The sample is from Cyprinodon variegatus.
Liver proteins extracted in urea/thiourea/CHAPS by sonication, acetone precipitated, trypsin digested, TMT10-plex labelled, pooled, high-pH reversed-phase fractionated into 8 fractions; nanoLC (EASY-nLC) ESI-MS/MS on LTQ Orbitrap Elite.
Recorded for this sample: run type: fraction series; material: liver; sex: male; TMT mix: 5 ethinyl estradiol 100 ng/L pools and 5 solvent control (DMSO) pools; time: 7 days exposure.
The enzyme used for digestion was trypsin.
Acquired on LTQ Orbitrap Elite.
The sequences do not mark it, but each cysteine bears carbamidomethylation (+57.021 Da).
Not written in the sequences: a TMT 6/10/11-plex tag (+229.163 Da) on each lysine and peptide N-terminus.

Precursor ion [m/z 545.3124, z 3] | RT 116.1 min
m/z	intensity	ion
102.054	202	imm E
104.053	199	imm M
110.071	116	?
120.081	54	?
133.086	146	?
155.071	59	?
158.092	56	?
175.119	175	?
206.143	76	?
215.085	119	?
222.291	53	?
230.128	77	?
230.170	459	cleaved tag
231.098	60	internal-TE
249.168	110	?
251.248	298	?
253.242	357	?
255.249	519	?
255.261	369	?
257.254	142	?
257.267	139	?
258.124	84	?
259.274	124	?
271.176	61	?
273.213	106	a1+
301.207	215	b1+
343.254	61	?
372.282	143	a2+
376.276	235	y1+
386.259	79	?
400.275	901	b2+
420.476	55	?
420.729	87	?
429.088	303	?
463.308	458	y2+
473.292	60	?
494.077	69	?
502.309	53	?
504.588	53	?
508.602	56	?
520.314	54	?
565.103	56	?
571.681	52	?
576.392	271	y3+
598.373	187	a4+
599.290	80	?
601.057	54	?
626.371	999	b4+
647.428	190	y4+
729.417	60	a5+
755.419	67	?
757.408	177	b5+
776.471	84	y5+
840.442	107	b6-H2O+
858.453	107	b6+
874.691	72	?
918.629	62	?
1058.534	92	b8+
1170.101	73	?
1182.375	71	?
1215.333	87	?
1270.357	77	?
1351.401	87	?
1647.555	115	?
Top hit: AVPEMTEALSK [almost certain]
Modifications: only the fixed ones
Molecular formula: C66[13C]8H126N14[15N]2O22S
Error: -0.5 ppm
Bonds covered: 9 of 10
From protein: Electron transfer flavoprotein subunit alpha (A0A3Q2D5N0)
Protein positions: 364-374
Order not shown by the fragments: P3-E4